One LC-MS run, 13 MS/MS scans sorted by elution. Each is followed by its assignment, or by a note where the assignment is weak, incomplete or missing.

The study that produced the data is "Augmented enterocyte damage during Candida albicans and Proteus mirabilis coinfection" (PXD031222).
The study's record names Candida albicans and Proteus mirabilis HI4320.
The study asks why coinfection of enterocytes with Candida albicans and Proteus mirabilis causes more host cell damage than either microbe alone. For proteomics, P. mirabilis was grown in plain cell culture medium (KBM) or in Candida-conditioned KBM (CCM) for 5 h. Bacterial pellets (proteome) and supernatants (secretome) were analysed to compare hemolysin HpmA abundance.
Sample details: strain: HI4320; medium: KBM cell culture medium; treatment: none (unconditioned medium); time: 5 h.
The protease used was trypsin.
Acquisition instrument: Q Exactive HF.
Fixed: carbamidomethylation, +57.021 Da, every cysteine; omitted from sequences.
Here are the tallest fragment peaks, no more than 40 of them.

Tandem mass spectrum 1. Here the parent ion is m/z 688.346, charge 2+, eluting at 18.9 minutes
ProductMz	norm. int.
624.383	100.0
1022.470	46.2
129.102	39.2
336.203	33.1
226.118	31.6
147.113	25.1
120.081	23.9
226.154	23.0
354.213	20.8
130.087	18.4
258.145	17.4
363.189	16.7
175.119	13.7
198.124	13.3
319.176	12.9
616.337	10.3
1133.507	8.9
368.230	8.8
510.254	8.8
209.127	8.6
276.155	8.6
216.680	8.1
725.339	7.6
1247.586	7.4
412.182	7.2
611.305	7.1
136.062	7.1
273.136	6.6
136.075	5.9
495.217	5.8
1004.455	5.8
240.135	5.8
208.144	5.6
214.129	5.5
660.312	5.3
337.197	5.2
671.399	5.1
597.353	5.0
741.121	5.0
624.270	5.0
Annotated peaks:
* 147.113 = y1 +K
* 276.155 = y2 +E
* 363.189 = y3 +S
* 510.254 = y4 +F
* 611.305 = y5 +T
* 725.339 = y6 +N
* 1022.470 = y9 +PAE
* 1247.586 = y11 +PQ
* 226.154 = b2 +KP
* 354.213 = b3 +Q
* 129.102 = y1-18
* 130.087 = y1-17
* 258.145 = y2-18
* 1004.455 = y9-18
* 1133.507 = y10-17
* 208.144 = b2-18
* 209.127 = b2-17
* 336.203 = b3-18
* 198.124 = internal PQ-28
* 226.118 = internal PQ
* 412.182 = internal PAEN
* 120.081 = imm. F
Top hit: KPQPAENTFSEK (0.99)
Modified residues: none
Bonds covered: 9 of 11
Neutral mass: 1374.677 Da

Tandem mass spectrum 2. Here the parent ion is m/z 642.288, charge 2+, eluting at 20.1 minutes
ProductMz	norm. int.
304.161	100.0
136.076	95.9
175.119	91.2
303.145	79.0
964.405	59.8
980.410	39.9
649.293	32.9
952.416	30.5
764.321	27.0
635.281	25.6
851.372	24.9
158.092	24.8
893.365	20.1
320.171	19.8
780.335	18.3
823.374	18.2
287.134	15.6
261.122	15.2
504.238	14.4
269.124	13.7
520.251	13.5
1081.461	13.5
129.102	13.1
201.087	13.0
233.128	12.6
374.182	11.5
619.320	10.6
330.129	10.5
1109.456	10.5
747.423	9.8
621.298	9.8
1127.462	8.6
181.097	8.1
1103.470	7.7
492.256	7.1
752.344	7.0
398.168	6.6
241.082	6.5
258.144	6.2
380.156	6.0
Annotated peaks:
* 175.119 = y1 +R
* 304.161 = y2 +E
* 504.238 = y4 +AE
* 635.281 = y5 +M
* 764.321 = y6 +E
* 893.365 = y7 +E
* 964.405 = y8 +A
* 320.171 = b2 +YR
* 520.251 = b4 +AE
* 649.293 = b5 +E
* 780.335 = b6 +M
* 851.372 = b7 +A
* 980.410 = b8 +E
* 1109.456 = b9 +E
* 158.092 = y1-17
* 287.134 = y2-17
* 1103.470 = y9-17
* 303.145 = b2-17
* 374.182 = b3-17
* 492.256 = a4
* 621.298 = a5
* 752.344 = a6
* 823.374 = a7
* 952.416 = a8
* 1081.461 = a9
* 201.087 = internal AE
* 330.129 = internal AEE
* 136.076 = imm. Y
Top hit: YRAEEMAEER (0.99)
Modified residues: none
Bonds covered: 8 of 9
Neutral mass: 1282.561 Da

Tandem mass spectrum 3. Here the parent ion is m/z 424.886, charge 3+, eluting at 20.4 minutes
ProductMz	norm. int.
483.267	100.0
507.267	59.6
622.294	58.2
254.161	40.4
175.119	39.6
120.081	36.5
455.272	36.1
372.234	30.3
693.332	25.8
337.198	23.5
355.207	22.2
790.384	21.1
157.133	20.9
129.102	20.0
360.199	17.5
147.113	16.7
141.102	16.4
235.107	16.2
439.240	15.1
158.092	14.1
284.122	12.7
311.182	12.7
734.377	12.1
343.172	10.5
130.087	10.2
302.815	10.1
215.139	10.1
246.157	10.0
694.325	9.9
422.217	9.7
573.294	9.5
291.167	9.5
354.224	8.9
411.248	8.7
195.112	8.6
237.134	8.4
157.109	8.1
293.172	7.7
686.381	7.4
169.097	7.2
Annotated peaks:
* 175.119 = y1 +R
* 246.157 = y2 +A
* 360.199 = y3 +N
* 507.267 = y4 +F
* 622.294 = y5 +D
* 693.332 = y6 +A
* 790.384 = y7 +P
* 254.161 = b2 +RP
* 355.207 = b3 +T
* 483.267 = b4 +Q
* 157.109 = y1-18
* 158.092 = y1-17
* 343.172 = y3-17
* 237.134 = b2-17
* 337.198 = b3-18
* 455.272 = a4
* 141.102 = internal PA-28
* 169.097 = internal PA
* 284.122 = internal PAD
* 120.081 = imm. F
Top hit: RPTQPADFNAR (0.99)
Modified residues: none
Bonds covered: 9 of 10
Neutral mass: 1271.636 Da

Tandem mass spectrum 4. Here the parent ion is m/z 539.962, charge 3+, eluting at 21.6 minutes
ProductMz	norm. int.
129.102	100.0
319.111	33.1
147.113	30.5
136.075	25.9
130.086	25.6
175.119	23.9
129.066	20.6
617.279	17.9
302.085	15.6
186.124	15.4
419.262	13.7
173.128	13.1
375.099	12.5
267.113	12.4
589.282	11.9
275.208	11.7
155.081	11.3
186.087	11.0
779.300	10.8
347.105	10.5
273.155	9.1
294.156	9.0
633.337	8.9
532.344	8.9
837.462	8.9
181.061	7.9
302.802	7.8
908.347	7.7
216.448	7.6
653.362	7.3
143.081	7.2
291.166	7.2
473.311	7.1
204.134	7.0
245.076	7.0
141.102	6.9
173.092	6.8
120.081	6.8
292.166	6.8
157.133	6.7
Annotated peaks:
* 147.113 = y1 +K
* 275.208 = y2 +K
* 419.262 = y4 +SG
* 532.344 = y5 +I
* 294.156 = b3 +GVH
* 617.279 = b6 +EGH
* 130.086 = y1-17
* 129.102 = a2
* 589.282 = a6
* 273.155 = internal SGK
Top hit: GVHEGHVAAEVISGKK (0.90)
Modified residues: none
Bonds covered: 6 of 15
Neutral mass: 1616.864 Da

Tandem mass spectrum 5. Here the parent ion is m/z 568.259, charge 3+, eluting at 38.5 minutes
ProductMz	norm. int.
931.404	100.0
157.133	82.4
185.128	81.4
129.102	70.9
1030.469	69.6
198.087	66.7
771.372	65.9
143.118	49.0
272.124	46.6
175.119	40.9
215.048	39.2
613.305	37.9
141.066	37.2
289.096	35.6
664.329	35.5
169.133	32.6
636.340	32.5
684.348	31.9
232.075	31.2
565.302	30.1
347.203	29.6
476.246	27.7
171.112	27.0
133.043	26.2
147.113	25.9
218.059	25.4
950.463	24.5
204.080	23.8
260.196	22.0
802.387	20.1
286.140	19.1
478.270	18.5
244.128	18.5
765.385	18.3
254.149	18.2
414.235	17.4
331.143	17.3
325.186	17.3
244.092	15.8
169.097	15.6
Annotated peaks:
* 175.119 = y1 +R
* 347.203 = y3 +AT
* 476.246 = y4 +E
* 613.305 = y5 +H
* 684.348 = y6 +A
* 771.372 = y7 +S
* 931.404 = y8 +C
* 1030.469 = y9 +V
* 232.075 = b2 +AC
* 289.096 = b3 +G
* 204.080 = a2
* 272.124 = internal DGV
* 286.140 = internal GLD
* 331.143 = internal CGL
* 133.043 = imm. C(cam)
Top hit: ACGLDGVVCSAHEATR (0.99)
Modified residues: only the fixed ones
Bonds covered: 10 of 15
Neutral mass: 1701.755 Da

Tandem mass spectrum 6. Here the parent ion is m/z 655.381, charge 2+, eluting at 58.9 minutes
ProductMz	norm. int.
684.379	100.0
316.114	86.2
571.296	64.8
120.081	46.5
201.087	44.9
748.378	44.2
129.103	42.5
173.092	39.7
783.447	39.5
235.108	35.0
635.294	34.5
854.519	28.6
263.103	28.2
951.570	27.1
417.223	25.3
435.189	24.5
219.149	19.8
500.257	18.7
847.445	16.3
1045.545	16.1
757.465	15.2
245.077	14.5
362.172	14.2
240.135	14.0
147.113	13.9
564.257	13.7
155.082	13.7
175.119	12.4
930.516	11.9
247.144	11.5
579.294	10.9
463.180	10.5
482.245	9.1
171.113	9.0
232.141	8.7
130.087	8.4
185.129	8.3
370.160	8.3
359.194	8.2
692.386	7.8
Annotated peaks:
* 147.113 = y1 +K
* 757.465 = y7
* 854.519 = y8 +P
* 951.570 = y9 +P
* 359.194 = b3 +KET
* 129.103 = y1-18
* 130.087 = y1-17
* 240.135 = b2-18
Top hit: KETPPPMGVLLK (0.90)
Modified residues: none
Bonds covered: 4 of 11
Neutral mass: 1308.747 Da
Likely also present: AEDFVLAM(ox)GQGR (2+), giving y1 175.119, b2 201.087, y2 232.141, b3 316.114, y4 417.223, b4 463.180, y5 564.257, y6 635.294, y7 748.378, y8 847.445

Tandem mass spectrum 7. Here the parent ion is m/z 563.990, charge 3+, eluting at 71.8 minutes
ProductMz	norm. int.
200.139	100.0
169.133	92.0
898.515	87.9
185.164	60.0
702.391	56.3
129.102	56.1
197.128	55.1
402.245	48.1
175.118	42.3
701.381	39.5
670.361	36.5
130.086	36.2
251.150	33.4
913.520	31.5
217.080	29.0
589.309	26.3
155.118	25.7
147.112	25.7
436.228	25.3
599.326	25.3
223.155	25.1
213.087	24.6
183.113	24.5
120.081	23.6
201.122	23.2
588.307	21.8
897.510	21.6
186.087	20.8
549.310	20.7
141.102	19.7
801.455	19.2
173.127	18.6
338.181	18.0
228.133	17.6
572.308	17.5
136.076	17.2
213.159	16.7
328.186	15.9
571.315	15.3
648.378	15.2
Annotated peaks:
* 147.112 = y1 +K
* 173.127 = y3^2 +VV
* 186.087 = b2 +GQ
* 436.228 = b4 +IH
* 549.310 = b5 +I
* 648.378 = b6 +V
* 129.102 = y1-18
* 130.086 = y1-17
Top hit: GQIHIVEPDLDKVVK (0.90)
Modified residues: none
Bonds covered: 6 of 14
Neutral mass: 1688.948 Da

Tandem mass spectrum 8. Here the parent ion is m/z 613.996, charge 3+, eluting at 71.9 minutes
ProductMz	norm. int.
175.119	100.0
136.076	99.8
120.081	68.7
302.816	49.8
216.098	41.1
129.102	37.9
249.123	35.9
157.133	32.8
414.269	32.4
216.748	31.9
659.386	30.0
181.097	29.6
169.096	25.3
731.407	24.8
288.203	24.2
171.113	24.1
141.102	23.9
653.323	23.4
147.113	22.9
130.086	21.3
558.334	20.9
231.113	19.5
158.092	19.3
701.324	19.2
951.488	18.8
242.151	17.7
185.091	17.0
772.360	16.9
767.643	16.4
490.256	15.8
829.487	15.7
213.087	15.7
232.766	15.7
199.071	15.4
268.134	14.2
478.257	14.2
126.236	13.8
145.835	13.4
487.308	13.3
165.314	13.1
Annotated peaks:
* 175.119 = y1 +R
* 288.203 = y2 +I
* 558.334 = y5 +AAQ
* 659.386 = y6 +T
* 829.487 = y8 +GL
* 701.324 = b6
* 772.360 = b7 +A
* 158.092 = y1-17
* 242.151 = internal VAA
* 136.076 = imm. Y
Top hit: HEYTVAAPAAGLTAAQIR (0.90)
Modified residues: none
Bonds covered: 7 of 17
Neutral mass: 1838.966 Da

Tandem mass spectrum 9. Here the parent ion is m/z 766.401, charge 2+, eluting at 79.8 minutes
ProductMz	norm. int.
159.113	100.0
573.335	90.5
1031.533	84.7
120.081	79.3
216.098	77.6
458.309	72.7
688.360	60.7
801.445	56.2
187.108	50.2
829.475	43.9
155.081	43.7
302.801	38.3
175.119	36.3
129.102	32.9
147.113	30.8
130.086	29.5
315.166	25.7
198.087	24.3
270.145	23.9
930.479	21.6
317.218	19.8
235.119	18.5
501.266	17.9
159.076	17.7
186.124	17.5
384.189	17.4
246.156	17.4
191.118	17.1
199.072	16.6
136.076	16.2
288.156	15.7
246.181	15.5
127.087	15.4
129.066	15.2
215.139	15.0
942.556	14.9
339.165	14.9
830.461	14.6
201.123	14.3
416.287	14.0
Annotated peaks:
* 147.113 = y1 +K
* 317.218 = y3 +GI
* 416.287 = y4 +V
* 829.475 = y8
* 942.556 = y9 +L
* 159.076 = b2 +TG
* 129.102 = y1-18
* 130.086 = y1-17
Top hit: TGNTDTLGLENVGIK (0.90)
Modified residues: none
Bonds covered: 6 of 14
Neutral mass: 1530.787 Da

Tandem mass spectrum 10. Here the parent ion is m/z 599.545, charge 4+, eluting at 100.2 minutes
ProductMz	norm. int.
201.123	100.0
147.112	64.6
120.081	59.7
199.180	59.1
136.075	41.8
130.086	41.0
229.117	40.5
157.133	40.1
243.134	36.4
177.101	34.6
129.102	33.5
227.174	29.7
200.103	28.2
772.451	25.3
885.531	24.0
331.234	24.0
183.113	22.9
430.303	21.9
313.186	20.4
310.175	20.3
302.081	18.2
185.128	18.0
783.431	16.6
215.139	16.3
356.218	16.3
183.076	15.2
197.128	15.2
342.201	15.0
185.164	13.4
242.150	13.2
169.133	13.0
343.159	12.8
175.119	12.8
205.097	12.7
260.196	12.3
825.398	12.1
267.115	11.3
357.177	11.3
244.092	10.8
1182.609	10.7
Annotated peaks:
* 147.112 = y1 +K
* 310.175 = y2 +Y
* 825.398 = y7
* 227.174 = b2 +IL
* 356.218 = b3 +E
* 129.102 = y1-18
* 130.086 = y1-17
* 199.180 = a2
* 342.201 = internal LEV
* 357.177 = internal LQD
* 136.075 = imm. Y
Top hit: ILEVLQDPECHHVSAEDLYK (0.90)
Modified residues: only the fixed ones
Bonds covered: 5 of 19
Neutral mass: 2394.151 Da
Likely also present: LAQLDNIVAIK (2+), giving b2 185.128, y2 260.196, b3 313.186, y3 331.234, y4 430.303, y7 772.451

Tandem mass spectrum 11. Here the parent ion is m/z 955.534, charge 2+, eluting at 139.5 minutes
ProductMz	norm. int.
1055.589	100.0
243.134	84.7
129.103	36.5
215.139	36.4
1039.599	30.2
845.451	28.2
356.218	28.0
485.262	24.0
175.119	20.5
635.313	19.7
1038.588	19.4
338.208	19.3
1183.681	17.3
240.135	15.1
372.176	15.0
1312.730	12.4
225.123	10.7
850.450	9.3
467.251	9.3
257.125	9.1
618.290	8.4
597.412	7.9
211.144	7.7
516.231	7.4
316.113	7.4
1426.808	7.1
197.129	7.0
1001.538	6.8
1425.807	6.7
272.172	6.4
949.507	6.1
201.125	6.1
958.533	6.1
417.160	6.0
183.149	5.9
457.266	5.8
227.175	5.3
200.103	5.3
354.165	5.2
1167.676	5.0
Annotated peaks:
* 175.119 = y1 +R
* 635.313 = y5
* 845.451 = y7 +PL
* 958.533 = y8 +L
* 1055.589 = y9 +P
* 1183.681 = y10 +K
* 1312.730 = y11 +E
* 1425.807 = y12 +L
* 243.134 = b2 +EL
* 356.218 = b3 +L
* 485.262 = b4 +E
* 618.290 = y5-17
* 225.123 = b2-18
* 338.208 = b3-18
* 467.251 = b4-18
* 1426.808 = b13-17
* 215.139 = a2
* 457.266 = a4
* 183.149 = internal PL-28
* 211.144 = internal PL
* 227.175 = internal LL
* 354.165 = internal ELE-18
* 372.176 = internal ELE
Top hit: ELLELEKPLPLPAYER (0.99)
Modified residues: none
Bonds covered: 10 of 15
Neutral mass: 1909.053 Da

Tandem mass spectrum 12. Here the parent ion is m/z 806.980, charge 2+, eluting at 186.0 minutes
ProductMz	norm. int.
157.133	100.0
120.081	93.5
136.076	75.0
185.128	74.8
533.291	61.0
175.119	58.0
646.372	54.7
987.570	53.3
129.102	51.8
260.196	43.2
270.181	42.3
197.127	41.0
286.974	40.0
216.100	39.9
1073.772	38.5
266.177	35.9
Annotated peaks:
* 260.196 = y2 +LK
* 533.291 = y5 +SGE
* 646.372 = y6 +I
* 987.570 = y9 +DLI
* 185.128 = b2 +AL
* 129.102 = y1-18
* 157.133 = a2
Top hit: ALINTLDLIISGELK (0.90)
Modified residues: none
Bonds covered: 5 of 14
Neutral mass: 1611.945 Da

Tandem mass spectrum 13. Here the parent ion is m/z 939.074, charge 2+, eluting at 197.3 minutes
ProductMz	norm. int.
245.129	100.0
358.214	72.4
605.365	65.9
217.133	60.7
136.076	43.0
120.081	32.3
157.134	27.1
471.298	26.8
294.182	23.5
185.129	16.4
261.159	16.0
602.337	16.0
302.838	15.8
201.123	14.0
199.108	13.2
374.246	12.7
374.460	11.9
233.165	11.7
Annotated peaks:
* 294.182 = y2 +FK
* 605.365 = y5 +PTL
* 185.129 = b2 +AL
* 157.134 = a2
* 358.214 = internal IPF
* 374.246 = internal FIL
* 471.298 = internal LIPF
* 602.337 = internal PFILM
* 120.081 = imm. F
Top hit: ALIPFILMIFIPTLFK (0.60)
Neutral mass: 1876.133 Da